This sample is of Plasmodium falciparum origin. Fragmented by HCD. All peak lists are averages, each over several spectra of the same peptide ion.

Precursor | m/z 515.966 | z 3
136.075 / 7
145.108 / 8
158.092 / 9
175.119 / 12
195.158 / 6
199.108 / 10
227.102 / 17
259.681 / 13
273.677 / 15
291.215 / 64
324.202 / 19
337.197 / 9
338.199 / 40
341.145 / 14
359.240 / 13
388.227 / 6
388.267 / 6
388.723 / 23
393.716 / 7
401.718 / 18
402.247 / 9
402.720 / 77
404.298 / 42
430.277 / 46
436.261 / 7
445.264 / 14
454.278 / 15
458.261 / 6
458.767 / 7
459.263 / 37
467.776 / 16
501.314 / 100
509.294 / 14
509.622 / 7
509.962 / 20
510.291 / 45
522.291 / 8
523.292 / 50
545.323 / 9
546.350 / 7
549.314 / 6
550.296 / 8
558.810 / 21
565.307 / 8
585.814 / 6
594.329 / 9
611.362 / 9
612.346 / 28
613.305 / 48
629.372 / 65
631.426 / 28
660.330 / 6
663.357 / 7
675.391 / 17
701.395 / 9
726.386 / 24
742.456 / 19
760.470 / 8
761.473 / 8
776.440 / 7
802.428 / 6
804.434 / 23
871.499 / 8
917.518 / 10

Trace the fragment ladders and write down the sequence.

The precursor is at m/z 515.966, its charge is 3+, and its neutral mass is 1544.876 Da.

y series, read from the C-terminus, beginning at water plus a proton (19.018):
y1 175.119: +156.101 = R
y3 359.240: +184.121 = a gap that fits A + L/I (order open)
y4 430.277: +71.037 = A
y5 501.314: +71.037 = A
y6 629.372: +128.058 = Q
y7 742.456: +113.084 = L/I
y8 871.499: +129.043 = E
What is left from the last y ion to MH+: 674.38 = residues not identified by this step

Stepping through the b ions from the N-terminus, beginning from a proton (1.007):
b2 546.350: +545.343 = a gap that fits E + K(+144.10), after taking off the terminal +144.10 (order open)
b3 675.391: +129.041 = E
b4 804.434: +129.043 = E
b5 917.518: +113.084 = L/I

From these steps alone: [545.343]EELQAA[184.121]R. Each L may be isoleucine.

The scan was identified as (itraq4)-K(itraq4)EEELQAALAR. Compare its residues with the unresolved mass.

(itraq4)-K(itraq4)E accounts for the 545.343 gap (calc. 545.342).
LA accounts for the 184.121 gap (calc. 184.121).
The whole peptide comes to 1544.877 Da, against 1544.876 measured.

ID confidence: 99%
Peak identities: 501.314 is y5 | 402.720 is b4++ | 629.372 is y6 | 523.292 is b6++ | 430.277 is y4 | 510.291 is precursor-NH3+++ | 338.199 is b3++ | 459.263 is b5++ | 612.346 is y6-NH3 | 804.434 is b4 | 558.810 is b7++ | 509.962 is precursor-H2O+++ | 742.456 is y7 | 675.391 is b3 | 273.677 is b2++ | 359.240 is y3 | 175.119 is y1 | 917.518 is b5 | 158.092 is y1-NH3 | 594.329 is b8++ | 145.108 is tag ion | 871.499 is y8 | 550.296 is b7-NH3++ | 776.440 is a4 | 546.350 is b2 | 393.716 is b4-H2O++ | 585.814 is b8-NH3++